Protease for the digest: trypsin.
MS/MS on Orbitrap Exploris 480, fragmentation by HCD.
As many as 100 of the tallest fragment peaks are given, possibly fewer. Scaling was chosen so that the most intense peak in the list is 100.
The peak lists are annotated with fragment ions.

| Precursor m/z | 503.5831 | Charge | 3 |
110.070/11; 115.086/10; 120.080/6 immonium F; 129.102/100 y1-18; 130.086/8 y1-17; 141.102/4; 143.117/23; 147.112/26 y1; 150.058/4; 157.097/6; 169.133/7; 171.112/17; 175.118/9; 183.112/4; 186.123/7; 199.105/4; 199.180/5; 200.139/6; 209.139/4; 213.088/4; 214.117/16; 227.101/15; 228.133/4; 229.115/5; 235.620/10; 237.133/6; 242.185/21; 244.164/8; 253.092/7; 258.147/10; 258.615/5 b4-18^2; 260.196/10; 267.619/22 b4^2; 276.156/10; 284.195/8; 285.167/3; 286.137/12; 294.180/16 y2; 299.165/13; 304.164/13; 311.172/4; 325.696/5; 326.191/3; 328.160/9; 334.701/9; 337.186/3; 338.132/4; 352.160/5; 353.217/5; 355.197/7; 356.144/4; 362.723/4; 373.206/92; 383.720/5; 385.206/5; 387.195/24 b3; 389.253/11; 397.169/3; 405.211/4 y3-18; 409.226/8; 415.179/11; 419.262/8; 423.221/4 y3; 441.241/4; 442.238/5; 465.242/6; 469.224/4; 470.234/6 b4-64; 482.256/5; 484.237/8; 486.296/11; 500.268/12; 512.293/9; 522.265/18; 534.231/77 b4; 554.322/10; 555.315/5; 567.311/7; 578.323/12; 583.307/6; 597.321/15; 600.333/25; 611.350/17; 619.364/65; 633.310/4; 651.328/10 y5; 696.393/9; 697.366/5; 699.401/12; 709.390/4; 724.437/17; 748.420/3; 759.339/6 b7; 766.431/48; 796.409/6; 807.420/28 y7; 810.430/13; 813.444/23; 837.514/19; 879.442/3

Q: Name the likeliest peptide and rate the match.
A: RTEM(+15.99)PAGVEVEFK (almost certain)
Looks chimeric with: IKEEPVNVNIPEK [z=3] - b2 242.185, y3 373.206, b4 500.268, b5 597.321, y5 600.333, b6 696.393, y6 699.401, b7 810.430, y7 813.444